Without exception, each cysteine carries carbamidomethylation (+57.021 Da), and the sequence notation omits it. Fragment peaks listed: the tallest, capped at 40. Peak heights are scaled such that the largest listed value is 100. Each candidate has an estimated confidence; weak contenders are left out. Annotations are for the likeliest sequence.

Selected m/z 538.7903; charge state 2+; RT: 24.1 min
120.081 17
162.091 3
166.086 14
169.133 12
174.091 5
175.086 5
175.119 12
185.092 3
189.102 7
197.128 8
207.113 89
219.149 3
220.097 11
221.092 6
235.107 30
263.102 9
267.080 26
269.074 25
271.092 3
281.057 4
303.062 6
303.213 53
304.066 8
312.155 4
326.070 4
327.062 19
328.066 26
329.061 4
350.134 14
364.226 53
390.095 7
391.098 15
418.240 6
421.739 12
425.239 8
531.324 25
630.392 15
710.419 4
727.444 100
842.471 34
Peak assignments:
  175.12 y(1) +R
  303.21 y(2) +K
  418.24 y(3) +D
  531.32 y(4) +L
  630.39 y(5) +V
  727.44 y(6) +P
  364.23 y(6)²⁺
  842.47 y(7) +D
  421.74 y(7)²⁺
  235.11 b(2) +SF
  350.13 b(3) +D
  710.42 y(6)-NH3
  207.11 a(2)
  169.13 int PV-CO
  197.13 int PV
  263.10 int FD
  312.16 int DPV
  425.24 int DPVL
  120.08 Imm-F
Top hit: SFDPVLDKR
Estimated probability: 99%
Molecular formula: C48H77N13O15
Calculated monoisotopic mass: 1075.5662 Da
Bonds covered: 7 of 8
From protein: Ubiquinone biosynthesis O-methyltransferase, mitochondrial (COQ3, Q9NZJ6)
Position in protein: 189-197
Observed mass: 1075.566 Da
Stretches of unproven order: S1-F2

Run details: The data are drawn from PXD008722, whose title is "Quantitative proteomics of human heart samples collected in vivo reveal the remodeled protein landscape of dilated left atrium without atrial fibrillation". Derived from Homo sapiens. Conditions of this sample: material: right atrium biopsy; clinical group: mitral valve regurgitation; fraction: 1. Digestion of the proteins employed trypsin. Run on Q Exactive, fragmented with HCD.